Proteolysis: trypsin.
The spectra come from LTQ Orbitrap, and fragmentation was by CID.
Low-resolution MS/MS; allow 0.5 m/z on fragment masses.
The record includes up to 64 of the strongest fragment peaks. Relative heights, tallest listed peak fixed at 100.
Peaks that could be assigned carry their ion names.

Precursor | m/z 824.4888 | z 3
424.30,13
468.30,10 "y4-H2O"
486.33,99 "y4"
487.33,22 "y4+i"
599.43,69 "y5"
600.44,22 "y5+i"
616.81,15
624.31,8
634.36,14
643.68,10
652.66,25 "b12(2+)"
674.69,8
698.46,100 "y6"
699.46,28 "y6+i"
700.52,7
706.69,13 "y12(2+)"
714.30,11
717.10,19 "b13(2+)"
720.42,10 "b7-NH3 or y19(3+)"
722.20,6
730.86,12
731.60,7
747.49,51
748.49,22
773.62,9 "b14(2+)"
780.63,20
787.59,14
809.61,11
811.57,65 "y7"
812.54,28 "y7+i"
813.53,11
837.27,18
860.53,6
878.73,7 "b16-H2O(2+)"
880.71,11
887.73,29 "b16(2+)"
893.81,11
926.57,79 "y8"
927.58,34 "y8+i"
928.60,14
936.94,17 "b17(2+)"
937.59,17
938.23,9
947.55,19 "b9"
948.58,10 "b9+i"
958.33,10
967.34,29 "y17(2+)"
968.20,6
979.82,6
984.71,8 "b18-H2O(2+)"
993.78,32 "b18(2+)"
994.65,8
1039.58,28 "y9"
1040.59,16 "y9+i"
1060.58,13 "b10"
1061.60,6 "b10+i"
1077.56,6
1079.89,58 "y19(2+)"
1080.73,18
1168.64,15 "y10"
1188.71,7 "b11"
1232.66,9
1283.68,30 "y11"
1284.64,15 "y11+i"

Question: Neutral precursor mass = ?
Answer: 2470.445 Da, found by subtracting 1.00728 from the m/z and multiplying the difference by 3.

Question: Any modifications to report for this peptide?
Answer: Yes. Reportable: acetylation on the N-terminus.

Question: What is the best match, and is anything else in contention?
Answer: [+42.0106]-ASLPKPTPLLKDELDIVIPTIR (confidence 0.99)